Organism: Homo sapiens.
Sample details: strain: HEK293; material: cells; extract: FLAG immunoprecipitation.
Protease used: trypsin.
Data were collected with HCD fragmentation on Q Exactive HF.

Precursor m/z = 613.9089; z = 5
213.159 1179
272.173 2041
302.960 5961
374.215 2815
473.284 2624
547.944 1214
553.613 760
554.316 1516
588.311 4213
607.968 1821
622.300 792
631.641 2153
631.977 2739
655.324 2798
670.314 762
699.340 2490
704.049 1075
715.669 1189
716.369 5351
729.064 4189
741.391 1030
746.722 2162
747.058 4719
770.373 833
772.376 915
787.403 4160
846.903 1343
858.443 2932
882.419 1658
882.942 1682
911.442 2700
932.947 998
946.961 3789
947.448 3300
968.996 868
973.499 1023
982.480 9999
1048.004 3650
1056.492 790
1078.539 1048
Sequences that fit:
1) VTGGMKVKADRDESSPYAAMLAAQDVAQR (confidence 90%)
Monoisotopic mass: 3064.5070 Da
Cleavages seen: 11 of 28
Source protein: Small ribosomal subunit protein uS11 (RPS14, P62263)
Taxon: Homo sapiens
Measured neutral mass: 3064.508 Da
Order not fixed by the main ion series: V1-P16, A27-R29
Fragment annotation:
374.215,y3+ +AQR
473.284,y4+ +V
588.311,y5+ +D
716.369,y6+ +Q
787.403,y7+ +A
858.443,y8+ +A
553.613,b16+++
911.442,b17++ +Y
607.968,b17+++
946.961,b18++ +A
631.641,b18+++
982.480,b19++ +A
655.324,b19+++
1048.004,b20++ +M
699.340,y6-NH3+
770.373,y7-NH3+
772.376,b15-H2O++
631.977,b18+++ 13C